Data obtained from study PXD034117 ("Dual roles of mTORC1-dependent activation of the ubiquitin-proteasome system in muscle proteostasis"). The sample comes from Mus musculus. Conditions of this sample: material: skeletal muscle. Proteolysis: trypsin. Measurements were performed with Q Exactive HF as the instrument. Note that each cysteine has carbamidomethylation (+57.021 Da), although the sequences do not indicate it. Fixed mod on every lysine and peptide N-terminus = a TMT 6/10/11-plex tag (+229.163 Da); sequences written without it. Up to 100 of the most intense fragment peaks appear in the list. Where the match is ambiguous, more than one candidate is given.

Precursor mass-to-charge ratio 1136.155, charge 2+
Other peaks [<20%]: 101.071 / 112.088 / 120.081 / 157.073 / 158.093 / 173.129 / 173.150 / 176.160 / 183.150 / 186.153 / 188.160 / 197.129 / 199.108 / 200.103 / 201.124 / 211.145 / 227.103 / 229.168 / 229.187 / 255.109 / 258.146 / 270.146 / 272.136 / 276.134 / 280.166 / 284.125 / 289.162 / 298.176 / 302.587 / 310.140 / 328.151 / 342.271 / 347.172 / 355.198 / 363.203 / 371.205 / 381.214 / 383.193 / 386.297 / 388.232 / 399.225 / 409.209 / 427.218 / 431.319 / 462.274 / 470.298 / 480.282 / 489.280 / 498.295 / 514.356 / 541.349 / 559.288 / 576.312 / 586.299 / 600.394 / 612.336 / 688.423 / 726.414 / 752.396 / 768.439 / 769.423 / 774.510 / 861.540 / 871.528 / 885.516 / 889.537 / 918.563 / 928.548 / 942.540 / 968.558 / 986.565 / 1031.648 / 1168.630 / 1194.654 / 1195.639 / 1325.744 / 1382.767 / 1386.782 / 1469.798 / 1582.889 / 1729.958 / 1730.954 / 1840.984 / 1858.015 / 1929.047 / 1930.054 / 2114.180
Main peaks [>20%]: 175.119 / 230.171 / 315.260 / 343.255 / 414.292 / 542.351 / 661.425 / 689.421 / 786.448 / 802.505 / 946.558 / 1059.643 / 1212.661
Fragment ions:
175.12 y(1)+ +R
289.16 y(2)+ +N
388.23 y(3)+ +V
489.28 y(4)+ +T
576.31 y(5)+ +S
786.45 y(7)+ +PL
885.52 y(8)+ +V
986.57 y(9)+ +T
1212.66 y(11)+ +PE
1325.74 y(12)+ +I
1382.77 y(13)+ +G
1469.80 y(14)+ +S
1729.96 y(16)+ +FL
1858.02 y(17)+ +Q
1929.05 y(18)+ +A
343.26 b(1)+ +I
414.29 b(2)+ +A
542.35 b(3)+ +Q
689.42 b(4)+ +F
802.51 b(5)+ +L
889.54 b(6)+ +S
946.56 b(7)+ +G
1059.64 b(8)+ +I
1386.78 b(11)+ +PET
158.09 y(1)-NH3+
272.14 y(2)-NH3+
371.21 y(3)-NH3+
559.29 y(5)-NH3+
768.44 y(7)-H2O+
769.42 y(7)-NH3+
968.56 y(9)-H2O+
1194.65 y(11)-H2O+
1195.64 y(11)-NH3+
1840.98 y(17)-NH3+
871.53 b(6)-H2O+
928.55 b(7)-H2O+
315.26 a(1)+
386.30 a(2)+
514.36 a(3)+
661.43 a(4)+
774.51 a(5)+
861.54 a(6)+
918.56 a(7)+
1031.65 a(8)+
173.13 LS-CO internal
183.15 IP-CO internal
197.13 VP internal
199.11 PE-CO internal
200.10 AQ internal
201.12 LS internal
211.15 IP internal
227.10 PE internal
258.15 LSG internal
276.13 QF internal
280.17 TVP-H2O internal
298.18 TVP internal
310.14 PET-H2O internal
328.15 PET internal
347.17 AQF internal
355.20 SGIP internal
399.23 PLST internal
427.22 PETV internal
498.30 PLSTV internal
612.34 PLSTVN internal
101.07 Q immonium
112.09 R-NH3 immonium
120.08 F immonium
230.17 tag ion
1730.95 y(16)+ M+1
1930.05 y(18)+ M+1
Peptide call: IAQFLSGIPETVPLSTVNR
Match probability: 99%
Modified residues: only the fixed ones
Calculated monoisotopic mass: 2270.2837 Da
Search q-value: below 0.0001